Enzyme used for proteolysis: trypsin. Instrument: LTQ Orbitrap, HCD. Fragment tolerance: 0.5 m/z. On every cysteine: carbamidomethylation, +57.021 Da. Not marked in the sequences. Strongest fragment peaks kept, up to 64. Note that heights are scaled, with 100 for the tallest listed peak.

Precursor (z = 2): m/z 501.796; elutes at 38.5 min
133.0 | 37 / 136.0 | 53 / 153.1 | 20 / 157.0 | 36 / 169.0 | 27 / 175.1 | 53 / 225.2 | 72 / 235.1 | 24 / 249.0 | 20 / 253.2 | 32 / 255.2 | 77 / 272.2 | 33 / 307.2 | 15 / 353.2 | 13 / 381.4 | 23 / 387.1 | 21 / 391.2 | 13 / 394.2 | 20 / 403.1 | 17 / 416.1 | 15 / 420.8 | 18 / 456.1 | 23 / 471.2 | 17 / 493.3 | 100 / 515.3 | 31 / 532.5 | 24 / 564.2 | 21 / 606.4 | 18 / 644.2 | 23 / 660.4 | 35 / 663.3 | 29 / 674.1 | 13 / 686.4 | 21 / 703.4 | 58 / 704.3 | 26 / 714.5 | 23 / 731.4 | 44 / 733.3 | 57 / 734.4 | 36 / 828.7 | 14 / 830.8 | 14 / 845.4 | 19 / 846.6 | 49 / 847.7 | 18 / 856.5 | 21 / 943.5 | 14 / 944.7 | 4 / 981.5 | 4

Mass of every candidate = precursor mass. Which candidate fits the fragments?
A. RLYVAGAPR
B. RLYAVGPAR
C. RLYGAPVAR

RLYVAGAPR, labeled A. The counts of b and y ions that match are 9 for A, 5 for B and 4 for C.

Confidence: 99%
Peak labels: 733.3 [y7], 136.0 [Y immonium], 175.1 [y1], 846.6 [y8], 731.4 [b7], 157.0 [y1-H2O], 660.4 [b6], 272.2 [y2], 253.2 [b2-NH3], 532.5 [b4], 714.5 [b7-NH3], 847.7 [y8 isotope], 471.2 [y5], 416.1 [b3-NH3], 828.7 [b8]